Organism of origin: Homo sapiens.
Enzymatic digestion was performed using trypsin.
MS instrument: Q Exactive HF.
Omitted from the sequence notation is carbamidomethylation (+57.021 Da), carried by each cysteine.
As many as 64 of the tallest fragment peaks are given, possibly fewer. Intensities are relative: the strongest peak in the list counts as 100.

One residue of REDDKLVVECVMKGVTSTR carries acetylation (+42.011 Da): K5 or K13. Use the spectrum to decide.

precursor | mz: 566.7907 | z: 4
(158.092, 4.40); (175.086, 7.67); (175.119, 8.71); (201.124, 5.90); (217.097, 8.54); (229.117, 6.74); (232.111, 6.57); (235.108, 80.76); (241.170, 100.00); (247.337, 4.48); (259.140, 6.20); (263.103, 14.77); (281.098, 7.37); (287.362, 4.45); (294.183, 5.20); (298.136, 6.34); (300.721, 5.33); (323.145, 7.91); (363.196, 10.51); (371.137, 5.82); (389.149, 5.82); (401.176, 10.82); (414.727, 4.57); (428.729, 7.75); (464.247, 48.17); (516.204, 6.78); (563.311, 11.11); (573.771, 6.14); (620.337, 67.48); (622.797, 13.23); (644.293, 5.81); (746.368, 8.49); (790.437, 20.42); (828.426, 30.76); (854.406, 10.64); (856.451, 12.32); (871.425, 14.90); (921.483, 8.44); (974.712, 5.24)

The location is K13: REDDKLVVECVMK(ac)GVTSTR. Supporting ion data: b10^2 at 622.797, y7 at 790.437 and b7 at 856.451. Fit: K13, not K5.

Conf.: very high
Fragment ions:
mz,ion
158.09,y1-17
175.12,y1
259.14,y2-17
363.20,y3
371.14,internal VEC-18
389.15,internal VEC
401.18,b3
428.73,b7^2
464.25,y4
516.20,b4
563.31,y5
620.34,y6
622.80,b10^2
644.29,b5
790.44,y7
856.45,b7
921.48,y8